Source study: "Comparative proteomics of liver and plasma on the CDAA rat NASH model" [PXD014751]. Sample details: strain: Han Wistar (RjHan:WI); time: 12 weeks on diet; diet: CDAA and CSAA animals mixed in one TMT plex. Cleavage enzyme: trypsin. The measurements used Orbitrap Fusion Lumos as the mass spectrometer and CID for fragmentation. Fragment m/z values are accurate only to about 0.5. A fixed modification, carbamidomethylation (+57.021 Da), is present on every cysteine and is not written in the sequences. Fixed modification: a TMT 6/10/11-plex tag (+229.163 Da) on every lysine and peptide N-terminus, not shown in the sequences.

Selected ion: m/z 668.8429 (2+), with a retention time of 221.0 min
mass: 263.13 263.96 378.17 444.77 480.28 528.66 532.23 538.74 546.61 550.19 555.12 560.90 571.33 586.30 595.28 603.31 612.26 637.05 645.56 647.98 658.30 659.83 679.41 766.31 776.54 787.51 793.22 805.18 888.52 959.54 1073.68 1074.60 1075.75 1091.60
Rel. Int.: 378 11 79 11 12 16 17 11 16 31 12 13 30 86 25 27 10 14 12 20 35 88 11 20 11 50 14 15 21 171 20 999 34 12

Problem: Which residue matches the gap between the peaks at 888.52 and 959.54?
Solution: Difference 71.02, in line with alanine (A) (residue mass 71.04).

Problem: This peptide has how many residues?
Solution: It has 10 residues.

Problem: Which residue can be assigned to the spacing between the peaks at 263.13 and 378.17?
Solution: Spacing 115.04 -> aspartate (D), residue mass 115.03.

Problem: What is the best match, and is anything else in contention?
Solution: DLLSETADPF (confidence 99%)

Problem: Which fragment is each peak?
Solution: y2 (263.13); y3 (378.17); y5 (550.19); b3 (571.33); b4 (658.30); precursor-18^2 (659.83); b5 (787.51); b6 (888.52); b7 (959.54); b8 (1074.60); b8 iso1 (1075.75)

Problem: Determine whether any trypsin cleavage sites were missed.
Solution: No site was missed.

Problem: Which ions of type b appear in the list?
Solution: b3, b4, b5, b6, b7 and b8.

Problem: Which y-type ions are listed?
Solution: y2, y3 and y5.